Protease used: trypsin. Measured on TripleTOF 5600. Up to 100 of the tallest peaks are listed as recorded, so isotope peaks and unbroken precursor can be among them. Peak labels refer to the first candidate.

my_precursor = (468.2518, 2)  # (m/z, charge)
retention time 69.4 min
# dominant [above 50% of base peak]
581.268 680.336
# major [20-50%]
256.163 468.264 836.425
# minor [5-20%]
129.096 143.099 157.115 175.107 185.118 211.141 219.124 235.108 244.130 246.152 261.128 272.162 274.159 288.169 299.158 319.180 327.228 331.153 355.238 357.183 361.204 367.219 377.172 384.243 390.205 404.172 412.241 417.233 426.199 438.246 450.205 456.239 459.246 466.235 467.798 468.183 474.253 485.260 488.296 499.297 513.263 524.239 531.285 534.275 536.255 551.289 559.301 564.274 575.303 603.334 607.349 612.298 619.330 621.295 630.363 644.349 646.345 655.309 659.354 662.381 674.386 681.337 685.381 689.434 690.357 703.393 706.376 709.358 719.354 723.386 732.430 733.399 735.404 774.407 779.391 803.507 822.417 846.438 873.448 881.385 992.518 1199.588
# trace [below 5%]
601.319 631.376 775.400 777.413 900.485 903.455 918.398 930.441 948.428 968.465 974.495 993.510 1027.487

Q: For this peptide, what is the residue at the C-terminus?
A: Arginine, i.e. R.

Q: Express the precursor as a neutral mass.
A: By the relation M = (m/z − 1.00728) × 2, M is 934.489 Da.

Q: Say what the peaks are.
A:
b3 256.163
b4 355.238
y3 377.172
y7^2 390.205
parent-H2O^2 459.246
y4 524.239
y5 581.268
b7 646.345
y6 680.336
y6+i 681.337
y7 779.391
y8 836.425

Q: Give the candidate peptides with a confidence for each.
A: VGVVGFSDR
Confidence in the match: 0.99